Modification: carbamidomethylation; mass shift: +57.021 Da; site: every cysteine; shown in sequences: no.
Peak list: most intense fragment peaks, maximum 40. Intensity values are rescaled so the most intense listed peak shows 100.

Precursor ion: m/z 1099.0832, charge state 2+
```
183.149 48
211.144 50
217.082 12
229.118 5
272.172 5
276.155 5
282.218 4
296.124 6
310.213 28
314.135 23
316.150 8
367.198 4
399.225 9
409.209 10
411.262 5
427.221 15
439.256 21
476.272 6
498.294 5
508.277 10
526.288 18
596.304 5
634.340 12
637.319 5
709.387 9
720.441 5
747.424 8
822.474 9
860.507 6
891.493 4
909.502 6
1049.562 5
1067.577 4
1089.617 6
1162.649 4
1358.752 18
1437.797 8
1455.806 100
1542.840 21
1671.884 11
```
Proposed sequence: SEPIVESPPTATQLLSASIEK
Est. probability: 99%
Modified residues: none
Elemental formula: C96H161N23O35
Monoisotopic mass: 2196.1525 Da
Intensity explained: 89%
Bonds covered: 13 of 20
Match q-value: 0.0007
Protein's organism: Spodoptera frugiperda
Neutral mass: 2196.152 Da
Order not fixed by the main ion series: S1-E2, P9-A11, T12-Q13, S16-A17, S18-I19, E20-K21
Peak identities: internal PI-CO = 183.149, internal PI = 211.144, b2 = 217.082, internal VE = 229.118, y2 = 276.155, b3-H2O = 296.124, internal PIV = 310.213, b3 = 314.135, internal VES = 316.150, internal PPTA = 367.198, a4 = 399.225, b4-H2O = 409.209, b4 = 427.221, internal EPIV = 439.256, y4 = 476.272, a5 = 498.294, b5-H2O = 508.277, b5 = 526.288, internal PPTATQ = 596.304, y6 = 634.340, b6-H2O = 637.319, y7 = 747.424, y8 = 860.507, y10 = 1089.617, y13 = 1358.752, y14-H2O = 1437.797, y14 = 1455.806, y15 = 1542.840, y16 = 1671.884

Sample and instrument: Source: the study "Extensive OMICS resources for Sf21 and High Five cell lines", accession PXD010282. The study's record names Spodoptera frugiperda and Trichoplusia ni. Sample details: strain: Sf21; material: cells; extract: tryptic peptides, high pH reversed-phase prefractionated; method: MaxQuant Andromeda peak list, HCD FTMS. Proteins were subjected to digestion with trypsin. Where isotope peaks gave a fragment's charge, it was converted to its singly charged m/z.